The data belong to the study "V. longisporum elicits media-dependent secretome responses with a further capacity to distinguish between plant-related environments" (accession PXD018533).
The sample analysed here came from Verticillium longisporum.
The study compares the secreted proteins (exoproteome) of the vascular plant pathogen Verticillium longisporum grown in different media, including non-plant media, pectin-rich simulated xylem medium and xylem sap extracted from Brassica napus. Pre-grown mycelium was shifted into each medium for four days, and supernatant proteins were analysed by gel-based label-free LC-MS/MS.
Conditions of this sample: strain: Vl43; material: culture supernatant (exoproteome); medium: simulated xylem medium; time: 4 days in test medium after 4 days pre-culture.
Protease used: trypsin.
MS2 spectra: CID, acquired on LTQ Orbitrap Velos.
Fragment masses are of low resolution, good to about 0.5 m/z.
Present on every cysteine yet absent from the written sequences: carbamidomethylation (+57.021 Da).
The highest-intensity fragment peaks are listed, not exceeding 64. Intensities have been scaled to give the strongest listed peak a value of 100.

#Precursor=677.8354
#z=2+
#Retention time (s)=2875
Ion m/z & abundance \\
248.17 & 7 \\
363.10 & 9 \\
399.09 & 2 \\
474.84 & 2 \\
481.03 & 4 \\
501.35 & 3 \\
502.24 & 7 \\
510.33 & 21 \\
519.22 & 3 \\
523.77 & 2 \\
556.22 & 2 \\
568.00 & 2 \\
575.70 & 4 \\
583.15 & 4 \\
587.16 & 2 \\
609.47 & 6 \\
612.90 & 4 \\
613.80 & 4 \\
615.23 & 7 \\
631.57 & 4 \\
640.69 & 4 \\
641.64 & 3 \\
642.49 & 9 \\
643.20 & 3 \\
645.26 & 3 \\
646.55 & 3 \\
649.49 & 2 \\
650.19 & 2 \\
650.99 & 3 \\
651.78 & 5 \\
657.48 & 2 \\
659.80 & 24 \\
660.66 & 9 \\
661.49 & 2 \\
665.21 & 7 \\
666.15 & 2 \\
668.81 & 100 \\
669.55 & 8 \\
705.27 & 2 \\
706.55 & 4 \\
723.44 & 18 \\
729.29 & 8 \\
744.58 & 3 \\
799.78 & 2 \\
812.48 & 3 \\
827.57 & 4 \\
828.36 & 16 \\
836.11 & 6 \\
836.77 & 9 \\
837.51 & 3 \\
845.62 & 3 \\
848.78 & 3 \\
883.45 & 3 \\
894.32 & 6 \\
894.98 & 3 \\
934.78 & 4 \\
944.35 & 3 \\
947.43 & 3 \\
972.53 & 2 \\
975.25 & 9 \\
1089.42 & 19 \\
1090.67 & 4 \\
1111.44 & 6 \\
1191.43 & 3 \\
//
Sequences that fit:
* QDFQLNVFDTK (0.99)
PTMs: none
Monoisotopic mass: 1353.6565 Da
Precursor mass error: -0.2 ppm
Explained intensity: 56%
Stretches of unproven order: Q1-Q4, F8-D9, T10-K11
Peak assignments: 248.17 = y2; 510.33 = y4; 609.47 = y5; 723.44 = y6; 836.77 = y7; 519.22 = b4; 845.62 = b7; 947.43 = y8-NH3; 501.35 = b4-H2O; 502.24 = b4-NH3; 615.23 = b5-NH3; 729.29 = b6-NH3; 827.57 = b7-H2O; 828.36 = b7-NH3; 1089.42 = b9-H2O; 1090.67 = b9-NH3; 363.10 = y3 or a3; 668.81 = p-H2O^2+